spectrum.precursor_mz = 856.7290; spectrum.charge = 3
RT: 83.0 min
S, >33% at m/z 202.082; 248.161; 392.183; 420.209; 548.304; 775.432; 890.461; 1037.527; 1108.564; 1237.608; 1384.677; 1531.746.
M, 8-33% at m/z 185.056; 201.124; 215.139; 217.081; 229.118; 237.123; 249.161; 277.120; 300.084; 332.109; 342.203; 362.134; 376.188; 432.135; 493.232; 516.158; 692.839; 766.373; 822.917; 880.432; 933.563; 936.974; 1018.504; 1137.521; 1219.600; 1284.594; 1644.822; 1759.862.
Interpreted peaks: b2-NH3 185.056, int LD-CO 201.124, b2 202.082, int DT 217.081, int LD 229.118, y2 248.161, int FE 277.120, b3-NH3 300.084, int DDT 332.109, int LDL 342.203, int DLF 376.188, int YLD 392.183, y4 420.209, b4 432.135, int DTYL 493.232, b5-NH3 516.158, y5 548.304, y12(2+) 692.839, y13(2+) 766.373, y7 775.432, y14(2+) 822.917, y15(2+) 880.432, y8 890.461, y16(2+) 936.974, y17(2+) 1018.504, y9 1037.527, y10 1108.564, y11-H2O 1219.600, y11 1237.608, parent(2+) 1284.594, y12 1384.677, y13 1531.746, y14 1644.822, y15 1759.862
Putative peptide: NSDDTYLDLFFEAFDNIKGDTK (confidence 99%)
Elemental formula: C115H166N26O41 | Theoretical neutral mass: 2567.1704 Da | Error: -2.0 ppm | Share of listed intensity explained: 93% | Cleavages seen: 16 of 21 | Observed mass: 2567.165 Da

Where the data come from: The specimen is from Maribacter sp. MAR_2009_72. Experimental condition: strain: MAR_2009_72 (DSM 29384); material: cells; medium: HaHa_100V with 0.3 g/L casamino acids; treatment: galactose; dose: 2 g/L; time: harvest at OD600 0.25. enzyme=trypsin. Spectra were recorded on Q Exactive HF using HCD fragmentation.